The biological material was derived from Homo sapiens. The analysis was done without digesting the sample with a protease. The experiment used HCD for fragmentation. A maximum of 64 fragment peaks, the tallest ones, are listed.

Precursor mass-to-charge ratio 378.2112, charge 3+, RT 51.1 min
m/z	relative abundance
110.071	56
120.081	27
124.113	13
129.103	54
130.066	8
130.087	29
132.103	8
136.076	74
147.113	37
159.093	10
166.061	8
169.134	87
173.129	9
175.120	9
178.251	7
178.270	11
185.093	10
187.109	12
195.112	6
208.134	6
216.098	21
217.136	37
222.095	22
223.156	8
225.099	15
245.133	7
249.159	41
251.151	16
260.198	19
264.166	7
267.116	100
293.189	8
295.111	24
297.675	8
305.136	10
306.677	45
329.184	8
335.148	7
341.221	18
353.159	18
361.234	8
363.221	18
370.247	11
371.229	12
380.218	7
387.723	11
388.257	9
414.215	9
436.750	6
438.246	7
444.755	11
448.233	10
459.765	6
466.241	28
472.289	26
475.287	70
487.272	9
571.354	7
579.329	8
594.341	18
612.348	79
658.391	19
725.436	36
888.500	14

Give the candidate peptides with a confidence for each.
LMYIHSQLK (0.99)

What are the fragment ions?
y1 at 147.113; y2 at 260.198; y3 at 388.257; y4 at 475.287; y5 at 612.348; y5^2 at 306.677; y6 at 725.436; y6^2 at 363.221; y7 at 888.500; y7^2 at 444.755; b2 at 245.133; y1-H2O at 129.103; y1-NH3 at 130.087; y3-H2O at 370.247; y3-NH3 at 371.229; y5-H2O at 594.341; y5-H2O^2 at 297.675; a2 at 217.136; int SQ at 216.098; int IH-CO at 223.156; int HS at 225.099; int IH at 251.151; int MY-CO at 267.116; int MY at 295.111; int SQL at 329.184; int HSQ-H2O at 335.148; int HSQ at 353.159; int YIH at 414.215; int IHSQ at 466.241; immonium H at 110.071; immonium Y at 136.076

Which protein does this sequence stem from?
Choline transporter-like protein 1 (SLC44A1, Q8WWI5), residues 460 to 468.

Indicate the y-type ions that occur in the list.
y1, y2, y3, y4, y5, y6 and y7.